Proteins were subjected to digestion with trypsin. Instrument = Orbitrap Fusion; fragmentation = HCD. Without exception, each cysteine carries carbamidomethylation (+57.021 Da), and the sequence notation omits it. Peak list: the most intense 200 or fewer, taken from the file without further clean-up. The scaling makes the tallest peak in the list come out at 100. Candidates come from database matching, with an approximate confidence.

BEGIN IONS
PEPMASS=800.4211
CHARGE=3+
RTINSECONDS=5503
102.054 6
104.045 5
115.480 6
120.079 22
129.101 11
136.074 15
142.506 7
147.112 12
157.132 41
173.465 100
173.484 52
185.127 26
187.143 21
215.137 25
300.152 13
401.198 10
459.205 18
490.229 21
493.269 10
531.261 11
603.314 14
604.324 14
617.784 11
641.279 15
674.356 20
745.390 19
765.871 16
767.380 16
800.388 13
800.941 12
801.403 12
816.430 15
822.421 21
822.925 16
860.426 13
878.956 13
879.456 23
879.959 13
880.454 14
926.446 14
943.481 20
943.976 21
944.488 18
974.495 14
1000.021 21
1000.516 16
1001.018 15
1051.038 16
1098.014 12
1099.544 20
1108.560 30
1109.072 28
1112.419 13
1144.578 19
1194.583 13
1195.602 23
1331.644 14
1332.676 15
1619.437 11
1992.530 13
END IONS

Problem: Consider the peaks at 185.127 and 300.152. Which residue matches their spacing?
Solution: The separation is 115.025, consistent with aspartate (D) at residue mass 115.027.

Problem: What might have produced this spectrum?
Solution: LADTLEIIAQHGADALYTGDLAK 99%

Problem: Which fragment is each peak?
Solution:
102.054  immonium E
129.101  y1-H2O+
136.074  immonium Y
147.112  y1+
157.132  a2+
185.127  b2+
300.152  b3+
401.198  b4+
459.205  int DTLE
603.314  b11++
604.324  y6+
765.871  y15++
767.380  y7+
822.421  y16++
822.925  y16++ M+1
878.956  y17++
879.456  y17++ M+1
879.959  y17++ M+2
880.454  y17++ M+3
943.481  y18++
943.976  y18++ M+1
1000.021  y19++
1000.516  y19++ M+1
1001.018  y19++ M+2
1099.544  y21-NH3++
1194.583  y12+
1331.644  y13+

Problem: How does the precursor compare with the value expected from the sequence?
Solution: Compared with the calculated m/z (800.4199), the error amounts to +1.4 ppm.

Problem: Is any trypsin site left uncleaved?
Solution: None were missed.

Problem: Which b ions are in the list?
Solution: b2, b3, b4 and b11.